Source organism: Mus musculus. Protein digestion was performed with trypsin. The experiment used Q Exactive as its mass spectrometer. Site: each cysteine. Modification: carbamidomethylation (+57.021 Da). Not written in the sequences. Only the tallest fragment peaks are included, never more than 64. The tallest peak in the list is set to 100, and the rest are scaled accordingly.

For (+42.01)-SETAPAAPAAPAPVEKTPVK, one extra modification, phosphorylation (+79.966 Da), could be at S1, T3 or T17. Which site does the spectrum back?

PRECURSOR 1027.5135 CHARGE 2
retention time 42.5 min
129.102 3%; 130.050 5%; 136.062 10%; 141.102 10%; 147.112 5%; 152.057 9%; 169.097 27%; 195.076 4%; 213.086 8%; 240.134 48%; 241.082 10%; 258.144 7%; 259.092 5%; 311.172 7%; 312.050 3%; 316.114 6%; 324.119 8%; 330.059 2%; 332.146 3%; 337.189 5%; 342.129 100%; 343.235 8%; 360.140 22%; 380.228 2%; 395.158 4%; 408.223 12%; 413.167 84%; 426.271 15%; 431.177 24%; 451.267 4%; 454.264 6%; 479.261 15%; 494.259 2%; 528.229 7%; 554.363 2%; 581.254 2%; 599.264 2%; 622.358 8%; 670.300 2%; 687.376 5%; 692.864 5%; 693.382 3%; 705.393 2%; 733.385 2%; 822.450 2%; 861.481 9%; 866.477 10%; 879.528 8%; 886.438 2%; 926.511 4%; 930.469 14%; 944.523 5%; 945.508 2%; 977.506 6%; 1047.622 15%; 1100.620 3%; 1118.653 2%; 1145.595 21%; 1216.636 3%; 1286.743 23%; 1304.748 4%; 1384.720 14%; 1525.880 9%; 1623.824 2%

It is T17, and not T3, that fits b3+ at 360.140, b4+ at 431.177 and y10+ at 1145.595. The ion evidence from b3+ at 360.140, b4+ at 431.177 and y10+ at 1145.595 matches a modified T17 and not a modification on S1. The peptide is (+42.01)-SETAPAAPAAPAPVEKT(+79.97)PVK; the site is T17.

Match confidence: 99%
Matched peaks: 129.10 [y1-H2O+], 130.05 [b1+], 141.10 [int(AP-CO)], 147.11 [y1+], 169.10 [int(AP)], 240.13 [int(APA)], 241.08 [b2-H2O+], 258.14 [int(EK)], 259.09 [b2+], 311.17 [int(APAA)], 332.15 [a3+], 337.19 [int(PAAP)], 342.13 [b3-H2O+], 343.24 [y3+], 360.14 [b3+], 408.22 [int(PAAPA)], 413.17 [b4-H2O+], 426.27 [y4-H3PO4+], 431.18 [b4+], 454.26 [int(PVEK)], 479.26 [int(PAAPAA)], 494.26 [int(PAPVE)], 528.23 [b5+], 554.36 [y5-H3PO4+], 581.25 [b6-H2O+], 599.26 [b6+], 622.36 [int(PAPVEK)], 670.30 [b7+], 692.86 [y13++], 879.53 [y8-H3PO4+], 977.51 [y8+], 1047.62 [y10-H3PO4+], 1118.65 [y11-H3PO4+], 1145.60 [y10+], 1216.64 [y11+], 1286.74 [y13-H3PO4+], 1384.72 [y13+], 1525.88 [y16-H3PO4+]